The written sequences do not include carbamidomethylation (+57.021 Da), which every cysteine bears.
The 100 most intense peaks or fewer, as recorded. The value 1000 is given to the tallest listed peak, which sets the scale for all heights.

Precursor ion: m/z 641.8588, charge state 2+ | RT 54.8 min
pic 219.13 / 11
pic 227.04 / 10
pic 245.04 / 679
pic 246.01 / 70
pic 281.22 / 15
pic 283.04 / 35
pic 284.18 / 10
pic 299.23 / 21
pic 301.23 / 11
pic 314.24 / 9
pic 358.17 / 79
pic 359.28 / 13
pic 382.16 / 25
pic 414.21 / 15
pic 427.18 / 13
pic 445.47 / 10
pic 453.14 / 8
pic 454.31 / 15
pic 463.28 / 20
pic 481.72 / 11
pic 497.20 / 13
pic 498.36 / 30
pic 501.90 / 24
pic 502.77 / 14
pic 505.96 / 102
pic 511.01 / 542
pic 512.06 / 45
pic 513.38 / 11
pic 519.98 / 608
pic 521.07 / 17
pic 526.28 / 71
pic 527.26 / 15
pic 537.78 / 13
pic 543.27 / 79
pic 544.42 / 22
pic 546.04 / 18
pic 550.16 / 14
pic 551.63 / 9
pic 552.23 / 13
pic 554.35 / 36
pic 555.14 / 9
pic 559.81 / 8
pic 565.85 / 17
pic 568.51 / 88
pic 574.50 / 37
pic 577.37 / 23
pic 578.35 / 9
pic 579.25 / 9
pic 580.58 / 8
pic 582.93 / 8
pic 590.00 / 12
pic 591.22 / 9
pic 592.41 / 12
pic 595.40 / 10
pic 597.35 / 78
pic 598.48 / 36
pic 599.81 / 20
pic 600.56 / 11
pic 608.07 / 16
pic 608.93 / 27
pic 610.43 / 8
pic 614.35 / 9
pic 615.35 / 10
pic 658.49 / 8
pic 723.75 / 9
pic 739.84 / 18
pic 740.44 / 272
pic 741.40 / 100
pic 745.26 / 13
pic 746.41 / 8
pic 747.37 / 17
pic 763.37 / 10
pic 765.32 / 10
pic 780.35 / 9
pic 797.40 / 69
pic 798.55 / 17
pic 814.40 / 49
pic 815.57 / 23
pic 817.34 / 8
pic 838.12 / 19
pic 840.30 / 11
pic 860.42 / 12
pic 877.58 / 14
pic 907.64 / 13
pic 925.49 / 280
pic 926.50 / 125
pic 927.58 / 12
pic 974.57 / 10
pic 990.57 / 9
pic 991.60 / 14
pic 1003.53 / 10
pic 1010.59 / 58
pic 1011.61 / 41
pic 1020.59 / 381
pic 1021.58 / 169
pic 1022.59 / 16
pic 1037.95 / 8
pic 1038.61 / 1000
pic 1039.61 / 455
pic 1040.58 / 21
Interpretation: RVGNVVDGKIPE (99%)
PTMs: none
Calculated monoisotopic mass: 1281.7041 Da
Matched intensity: 67%
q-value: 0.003
Order taken from the database: R1-D7
Annotated peaks: 245.04 = y(2); 358.17 = y(3); 359.28 = y(3) M+1; 463.28 = b(9)(2+); 498.36 = a(5); 519.98 = b(10)(2+); 543.27 = y(5); 544.42 = y(5) M+1; 568.51 = b(11)(2+); 597.35 = a(6); 740.44 = b(7); 741.40 = b(7) M+1; 797.40 = b(8); 798.55 = b(8) M+1; 925.49 = b(9); 926.50 = b(9) M+1; 1020.59 = b(10)-H2O; 1038.61 = b(10); 1039.61 = b(10) M+1

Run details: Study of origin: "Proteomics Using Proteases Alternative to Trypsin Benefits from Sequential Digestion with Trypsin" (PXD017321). The sample material stems from Schizosaccharomyces pombe OY26. Sample conditions: strain: oy26; material: whole cell lysate; extract: in-gel digest with GluC. Protease used: Glu-C. Spectra were acquired by CID fragmentation; the instrument was LTQ Orbitrap Elite. Fragment tolerance: 0.5 m/z.